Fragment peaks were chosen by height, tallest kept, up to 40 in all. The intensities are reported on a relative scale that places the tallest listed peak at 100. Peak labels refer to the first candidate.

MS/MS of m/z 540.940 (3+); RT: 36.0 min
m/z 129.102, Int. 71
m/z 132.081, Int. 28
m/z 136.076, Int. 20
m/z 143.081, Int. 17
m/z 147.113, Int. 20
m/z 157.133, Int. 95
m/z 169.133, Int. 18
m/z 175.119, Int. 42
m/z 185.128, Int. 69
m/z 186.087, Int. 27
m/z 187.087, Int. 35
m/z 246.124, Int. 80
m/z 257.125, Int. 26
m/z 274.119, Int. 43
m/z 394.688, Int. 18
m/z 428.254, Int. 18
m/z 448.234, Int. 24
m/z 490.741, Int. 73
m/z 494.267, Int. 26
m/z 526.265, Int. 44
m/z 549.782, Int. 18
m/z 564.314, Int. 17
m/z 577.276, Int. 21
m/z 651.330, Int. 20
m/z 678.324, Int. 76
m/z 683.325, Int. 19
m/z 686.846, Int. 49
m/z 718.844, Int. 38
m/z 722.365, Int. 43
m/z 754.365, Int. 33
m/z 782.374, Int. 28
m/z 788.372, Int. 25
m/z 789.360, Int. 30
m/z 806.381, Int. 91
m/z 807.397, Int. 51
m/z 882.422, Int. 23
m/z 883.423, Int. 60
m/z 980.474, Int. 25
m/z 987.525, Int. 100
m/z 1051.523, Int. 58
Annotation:
175.119,y1
564.314,y4
1051.523,y8
526.265,y8++
683.325,y11++
718.844,y12++
754.365,y13++
185.128,b2
987.525,y8-CH4SO
494.267,y8-CH4SO++
651.330,y11-CH4SO++
686.846,y12-CH4SO++
722.365,y13-CH4SO++
157.133,a2
257.125,internal-AGQ
Ranked matches:
1. IAAGQEPM[Oxidation]KDEIFR	0.90
Modifications: oxidation on M8 | Intensity explained: 42% | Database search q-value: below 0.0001 | Protein match: Serine-pyruvate aminotransferase/archaeal aspartate aminotransferase (Ferpe_0342, H9UAE0) | Taxon: Fervidobacterium pennivorans | Measured neutral mass: 1619.798 Da | Termini: one end was not made by the enzyme | Residues the ladder does not order: G4-E6, P7-D10, E11-F13

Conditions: Species: Fervidobacterium pennivorans DSM 9078. Sample details: strain: DSM 9078; genome: CP003260. Proteins were cut into peptides with trypsin. The mass spectrometer was Orbitrap Exploris 480.